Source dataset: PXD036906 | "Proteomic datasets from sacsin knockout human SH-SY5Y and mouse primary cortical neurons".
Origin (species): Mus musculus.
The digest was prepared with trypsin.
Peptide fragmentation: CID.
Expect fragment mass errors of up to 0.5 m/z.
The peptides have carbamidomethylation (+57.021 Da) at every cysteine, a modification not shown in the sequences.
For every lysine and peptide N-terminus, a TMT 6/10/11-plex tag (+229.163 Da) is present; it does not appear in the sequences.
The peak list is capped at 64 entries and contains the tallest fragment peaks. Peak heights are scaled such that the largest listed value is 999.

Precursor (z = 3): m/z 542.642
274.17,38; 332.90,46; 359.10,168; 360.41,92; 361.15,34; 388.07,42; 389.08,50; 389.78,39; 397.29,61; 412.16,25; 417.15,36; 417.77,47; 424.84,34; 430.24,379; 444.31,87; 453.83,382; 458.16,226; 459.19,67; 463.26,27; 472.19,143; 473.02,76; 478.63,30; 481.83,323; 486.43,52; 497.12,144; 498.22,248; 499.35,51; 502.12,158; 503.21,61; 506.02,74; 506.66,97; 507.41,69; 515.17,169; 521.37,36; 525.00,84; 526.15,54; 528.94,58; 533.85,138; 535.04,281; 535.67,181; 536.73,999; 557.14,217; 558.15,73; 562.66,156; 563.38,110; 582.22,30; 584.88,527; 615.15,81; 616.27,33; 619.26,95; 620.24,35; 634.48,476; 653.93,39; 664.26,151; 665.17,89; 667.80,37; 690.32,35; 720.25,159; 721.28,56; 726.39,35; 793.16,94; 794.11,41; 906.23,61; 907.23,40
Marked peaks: 359.10 (y3 +PSR), 458.16 (y4 +V), 557.14 (y5 +V), 720.25 (y6 +Y), 417.15 (y7++ +L), 793.16 (b5), 453.83 (b6++ +L), 535.04 (b7++ +Y), 584.88 (b8++ +V), 634.48 (b9++ +V), 726.39 (b11++ +PS), 536.73 (precursor-H2O+++), 459.19 (y4 M+1), 558.15 (y5 M+1), 721.28 (y6 M+1), 794.11 (b5 M+1)
Interpretation: TDFSILYVVPSR
Match probability: 90%
Other candidates: none
Modifications: only the fixed ones
Formula: C73[13C]4H121N16[15N]O21
Monoisotopic mass: 1624.9027 Da
Cleavages seen: 6 of 11
Precursor neutral mass: 1624.904 Da
Order not shown by the fragments: T1-I5, P10-S11